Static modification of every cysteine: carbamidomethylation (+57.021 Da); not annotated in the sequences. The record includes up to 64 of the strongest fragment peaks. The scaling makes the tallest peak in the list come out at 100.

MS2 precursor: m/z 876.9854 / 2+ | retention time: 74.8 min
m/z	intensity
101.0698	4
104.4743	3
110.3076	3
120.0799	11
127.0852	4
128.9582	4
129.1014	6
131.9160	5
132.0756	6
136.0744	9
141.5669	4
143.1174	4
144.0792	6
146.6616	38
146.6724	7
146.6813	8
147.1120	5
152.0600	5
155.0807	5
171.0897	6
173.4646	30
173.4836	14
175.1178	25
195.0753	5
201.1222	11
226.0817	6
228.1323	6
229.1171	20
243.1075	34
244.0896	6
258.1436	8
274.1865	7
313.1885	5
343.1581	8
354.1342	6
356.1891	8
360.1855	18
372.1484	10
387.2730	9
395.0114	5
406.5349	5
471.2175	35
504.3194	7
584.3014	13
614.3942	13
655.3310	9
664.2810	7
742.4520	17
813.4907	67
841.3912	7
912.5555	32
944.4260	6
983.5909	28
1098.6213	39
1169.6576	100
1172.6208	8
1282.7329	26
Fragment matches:
175.1178	y1
274.1865	y2
387.2730	y3
614.3942	y6
742.4520	y7
813.4907	y8
912.5555	y9
983.5909	y10
1098.6213	y11
1169.6576	y12
1282.7329	y13
229.1171	b2
343.1581	b3
471.2175	b4
584.3014	b5
655.3310	b6
841.3912	b8
201.1222	a2
226.0817	internal EN-H2O
228.1323	internal GAV
243.1075	internal NQ
244.0896	internal EN
356.1891	internal NQI
372.1484	internal ENQ
101.0698	imm. Q
Possible sequences:
1. VENQIADAVAQGAVIVR [high, 99%]
Mods: none
Formula: C75H129N23O25
Calculated mass: 1751.9530 Da
Mass error: +1.9 ppm
Explained intensity: 67%
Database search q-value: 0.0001
Species: Labeo rohita
Neutral mass: 1751.956 Da

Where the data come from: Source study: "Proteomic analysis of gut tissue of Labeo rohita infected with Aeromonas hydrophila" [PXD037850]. The sample is from Labeo rohita. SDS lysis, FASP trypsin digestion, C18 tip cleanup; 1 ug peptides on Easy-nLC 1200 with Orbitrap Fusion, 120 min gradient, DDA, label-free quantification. The sample: material: intestine tissue; treatment: vehicle (PBS injection); time: 48 hours post infection. Enzyme: trypsin. Recorded with HCD fragmentation (instrument: Orbitrap Fusion).